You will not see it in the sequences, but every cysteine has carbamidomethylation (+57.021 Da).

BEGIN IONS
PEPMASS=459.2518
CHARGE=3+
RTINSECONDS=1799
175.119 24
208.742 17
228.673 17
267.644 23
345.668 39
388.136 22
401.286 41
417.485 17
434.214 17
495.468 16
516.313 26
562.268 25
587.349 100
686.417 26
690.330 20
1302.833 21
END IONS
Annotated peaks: {"175.119": "y1", "345.668": "b6(2+)", "401.286": "y3", "434.214": "b4", "516.313": "y4", "562.268": "b5", "587.349": "y5", "686.417": "y6", "690.330": "b6"}
Top candidate: PAHQQQVADILR
Assignment confidence: 99%
Mods: none; Calculated mass: 1374.7368 Da; Mass error: -2.3 ppm; Measured neutral mass: 1374.734 Da; Stretches of unproven order: P1-Q4

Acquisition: Experimental condition: organism: Escherichia phage; strain: phi330; material: CsCl-purified phage particles; shiga toxin gene: stx2a present. The peptides come from proteins digested with trypsin. The mass spectrometer used was Orbitrap Fusion Lumos, with HCD as the fragmentation method.